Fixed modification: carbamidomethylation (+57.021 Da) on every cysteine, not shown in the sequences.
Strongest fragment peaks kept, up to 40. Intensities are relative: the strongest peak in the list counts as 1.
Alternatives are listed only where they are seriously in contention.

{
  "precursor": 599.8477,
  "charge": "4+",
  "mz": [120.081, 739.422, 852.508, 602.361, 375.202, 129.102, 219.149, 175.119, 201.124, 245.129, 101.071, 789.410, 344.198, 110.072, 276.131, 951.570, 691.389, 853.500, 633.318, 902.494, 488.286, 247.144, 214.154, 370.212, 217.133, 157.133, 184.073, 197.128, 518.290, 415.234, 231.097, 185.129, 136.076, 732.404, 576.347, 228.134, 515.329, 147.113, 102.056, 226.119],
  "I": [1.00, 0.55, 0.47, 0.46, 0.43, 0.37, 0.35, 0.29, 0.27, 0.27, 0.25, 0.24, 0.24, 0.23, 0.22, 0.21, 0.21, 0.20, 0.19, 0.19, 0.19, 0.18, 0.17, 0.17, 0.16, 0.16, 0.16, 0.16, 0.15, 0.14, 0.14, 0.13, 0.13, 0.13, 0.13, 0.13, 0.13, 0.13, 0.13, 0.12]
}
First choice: VFQIPFVALTESLVLHSIVQR
Posterior probability: 0.99
Modified residues: none | Formula: C113H182N28O29 | Mass error: -0.4 ppm | Bonds covered: 12 of 20 | Protein: NAD binding Rossmann fold oxidoreductase (NCU08882, Q7S754) | Position in protein: 20-40 | Taxon: Neurospora crassa
What each peak is: 101.071 imm Q; 102.056 imm E; 110.072 imm H; 120.081 imm F; 157.133 int. AL-CO; 175.119 y1; 185.129 int. AL; 201.124 int. SL; 217.133 int. PF-CO; 219.149 a2; 228.134 int. VQ; 231.097 int. TE; 245.129 int. PF; 247.144 b2; 344.198 int. PFV; 370.212 y6^2; 375.202 b3; 415.234 int. PFVA; 488.286 b4; 515.329 y4; 576.347 y10^2; 602.361 y5; 691.389 y12^2; 732.404 b6; 739.422 y6; 852.508 y7; 951.570 y8

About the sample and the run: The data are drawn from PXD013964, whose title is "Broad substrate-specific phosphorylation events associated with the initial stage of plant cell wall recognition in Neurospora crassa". Sample origin: Neurospora crassa. Recorded for this sample: strain: FGSC 2489; genotype: wild type; medium: Vogel's salts, pre-grown on 2% sucrose; treatment: glucomannodextrins; dose: 2 mM; time: 2 minute. Protease: trypsin. Data acquired on Q Exactive.